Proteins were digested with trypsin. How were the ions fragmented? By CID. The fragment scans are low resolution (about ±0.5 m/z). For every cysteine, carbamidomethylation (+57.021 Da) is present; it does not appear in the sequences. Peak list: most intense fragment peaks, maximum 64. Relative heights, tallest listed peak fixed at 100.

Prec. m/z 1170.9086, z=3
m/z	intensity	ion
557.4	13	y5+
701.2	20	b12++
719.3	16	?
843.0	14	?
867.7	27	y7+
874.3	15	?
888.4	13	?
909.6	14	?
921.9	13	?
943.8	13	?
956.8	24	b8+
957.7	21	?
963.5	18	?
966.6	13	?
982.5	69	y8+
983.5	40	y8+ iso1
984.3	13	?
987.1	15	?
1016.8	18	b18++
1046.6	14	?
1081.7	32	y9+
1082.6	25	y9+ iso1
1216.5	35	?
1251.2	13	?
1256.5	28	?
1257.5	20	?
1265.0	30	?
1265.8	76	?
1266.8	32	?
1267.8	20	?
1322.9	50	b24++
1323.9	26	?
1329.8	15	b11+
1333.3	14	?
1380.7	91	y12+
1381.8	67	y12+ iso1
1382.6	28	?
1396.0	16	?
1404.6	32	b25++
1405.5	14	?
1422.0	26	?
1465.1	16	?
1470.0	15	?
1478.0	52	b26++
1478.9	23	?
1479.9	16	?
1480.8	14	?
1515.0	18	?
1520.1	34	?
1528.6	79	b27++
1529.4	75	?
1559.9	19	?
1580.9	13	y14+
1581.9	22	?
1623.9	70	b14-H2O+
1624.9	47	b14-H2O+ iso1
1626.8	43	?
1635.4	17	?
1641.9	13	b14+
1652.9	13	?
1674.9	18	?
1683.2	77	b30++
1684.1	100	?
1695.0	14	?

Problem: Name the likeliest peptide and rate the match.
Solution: RQEVQEADIMEALQSMATVNNAVDYM[Oxidation]TPVLK, probability 99%

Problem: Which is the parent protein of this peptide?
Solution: Selenide, water dikinase (selD, Q6MK42, Bdellovibrio bacteriovorus), residues 191 to 221.

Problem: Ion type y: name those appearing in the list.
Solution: y5, y7, y8, y9, y12 and y14.